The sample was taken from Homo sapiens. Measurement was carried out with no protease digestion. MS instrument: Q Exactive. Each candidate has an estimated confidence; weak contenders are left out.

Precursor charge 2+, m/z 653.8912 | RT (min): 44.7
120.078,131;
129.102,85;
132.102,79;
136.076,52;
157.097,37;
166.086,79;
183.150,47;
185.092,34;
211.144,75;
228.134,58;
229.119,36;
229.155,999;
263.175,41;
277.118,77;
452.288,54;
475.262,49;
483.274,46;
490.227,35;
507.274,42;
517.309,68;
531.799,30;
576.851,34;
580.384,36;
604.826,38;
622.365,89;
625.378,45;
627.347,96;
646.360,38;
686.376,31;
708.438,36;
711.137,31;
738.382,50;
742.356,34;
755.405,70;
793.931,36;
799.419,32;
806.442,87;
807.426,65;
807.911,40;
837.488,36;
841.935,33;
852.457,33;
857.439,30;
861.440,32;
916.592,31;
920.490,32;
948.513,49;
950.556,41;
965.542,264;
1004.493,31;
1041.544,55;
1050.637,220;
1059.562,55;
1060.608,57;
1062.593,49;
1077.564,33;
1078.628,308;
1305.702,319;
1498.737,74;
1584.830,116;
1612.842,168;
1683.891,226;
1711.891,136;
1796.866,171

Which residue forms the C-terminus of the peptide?
L/I (leucine or isoleucine).

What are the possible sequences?
LPIQKQEQIPL (99%)

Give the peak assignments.
132.102 [y1+]; 183.150 [a2+]; 211.144 [b2+]; 229.155 [y2+]; 452.288 [b4+]; 483.274 [b8++]; 580.384 [b5+]; 708.438 [b6+]; 837.488 [b7+]; 948.513 [b8-NH3+]; 965.542 [b8+]; 1050.637 [a9+]; 1060.608 [b9-H2O+]; 1078.628 [b9+]

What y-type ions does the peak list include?
y1 and y2.

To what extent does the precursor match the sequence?
m/z calculated: 653.8901. Resulting error: +1.7 ppm.

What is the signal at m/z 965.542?
m/z 965.542 is labelled b8+, which refers to the first 8 residues (LPIQKQEQ), charge 1+.